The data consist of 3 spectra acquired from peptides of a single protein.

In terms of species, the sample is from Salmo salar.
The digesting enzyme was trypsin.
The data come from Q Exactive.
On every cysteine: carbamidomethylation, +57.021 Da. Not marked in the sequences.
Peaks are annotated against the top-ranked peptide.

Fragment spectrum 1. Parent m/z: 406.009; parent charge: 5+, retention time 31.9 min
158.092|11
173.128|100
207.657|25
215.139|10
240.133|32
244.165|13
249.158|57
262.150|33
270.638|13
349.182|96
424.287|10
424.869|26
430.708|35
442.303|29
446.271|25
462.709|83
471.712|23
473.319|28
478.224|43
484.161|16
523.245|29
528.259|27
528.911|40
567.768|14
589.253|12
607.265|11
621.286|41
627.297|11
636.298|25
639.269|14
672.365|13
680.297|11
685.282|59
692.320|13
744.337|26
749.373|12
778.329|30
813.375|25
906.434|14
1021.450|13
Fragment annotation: y2+ +SR = 262.150, y3+ +S = 349.182, y4+ +E = 478.224, y5+ +E = 607.265, y7+ +GN = 778.329, y9+ +DK = 1021.450, y10++ +L = 567.768, y11++ +H = 636.298, y13++ +SE = 744.337, y14+++ +P = 528.911, b4+ = 442.303, y1-NH3+ = 158.092, y5-H2O+ = 589.253, y11-H2O++ = 627.297, b4-H2O+ = 424.287, a2+ = 173.128
Leading candidate: SIKLPSEHLDKGNEESSR
Certainty: 99%

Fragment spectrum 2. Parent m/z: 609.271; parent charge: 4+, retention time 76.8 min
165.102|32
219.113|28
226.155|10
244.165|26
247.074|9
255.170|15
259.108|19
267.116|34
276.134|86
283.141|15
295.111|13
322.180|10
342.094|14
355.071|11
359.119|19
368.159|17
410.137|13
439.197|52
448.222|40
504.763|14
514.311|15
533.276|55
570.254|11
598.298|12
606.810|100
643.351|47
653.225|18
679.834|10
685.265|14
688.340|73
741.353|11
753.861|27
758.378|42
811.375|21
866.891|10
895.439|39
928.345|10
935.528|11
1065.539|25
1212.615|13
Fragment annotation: y2+ +PK = 244.165, y4+ +RN = 514.311, y5+ +E = 643.351, y5++ = 322.180, y6+ +D = 758.378, y7+ +H = 895.439, y7++ = 448.222, y8++ +L = 504.763, y9+ +G = 1065.539, y9++ = 533.276, y10+ +F = 1212.615, y10++ = 606.810, y11++ +Y = 688.340, y12++ +M = 753.861, y13++ +D = 811.375, b2+ +FQ = 276.134, b3+ +Y = 439.197, b5+ +MD = 685.265, b7+ +QD = 928.345, y2-H2O+ = 226.155, y6-NH3+ = 741.353, y10-NH3++ = 598.298, y11-NH3++ = 679.834, y14-NH3++ = 866.891, b2-NH3+ = 259.108, internal MD = 247.074, internal YM-CO = 267.116, internal YM = 295.111, internal DQD = 359.119, internal YFG = 368.159, internal YMD = 410.137
Leading candidate: FQYMDQDMYFGLHDERNPK
Certainty: 99%

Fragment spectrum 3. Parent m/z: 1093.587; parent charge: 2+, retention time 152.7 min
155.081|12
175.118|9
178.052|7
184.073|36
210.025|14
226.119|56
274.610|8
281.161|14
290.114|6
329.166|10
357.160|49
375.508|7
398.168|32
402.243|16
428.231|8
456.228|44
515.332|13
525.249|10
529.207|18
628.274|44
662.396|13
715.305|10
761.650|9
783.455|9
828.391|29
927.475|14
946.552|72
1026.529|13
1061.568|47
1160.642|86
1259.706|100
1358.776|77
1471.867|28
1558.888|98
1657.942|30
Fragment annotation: y1+ +R = 175.118, y3+ +LN = 402.243, y4+ +L = 515.332, y5+ +F = 662.396, y8+ +NAV = 946.552, y9+ +D = 1061.568, y10+ +V = 1160.642, y11+ +V = 1259.706, y12+ +V = 1358.776, y13+ +L = 1471.867, y14+ +S = 1558.888, y15+ +V = 1657.942, b5+ = 398.168, b6+ +M = 529.207, b7+ +V = 628.274, b8+ +S = 715.305, b9+ +L = 828.391, b11+ +VV = 1026.529, internal PG = 155.081, internal PGA = 226.119, internal PGAM = 357.160, internal PGAMV = 456.228
Leading candidate: GDPGAMVSLVVVDNAVFLLNR
Certainty: 99%

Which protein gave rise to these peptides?
Venom factor isoform X1 (LOC106592053, A0ABM3DZ83).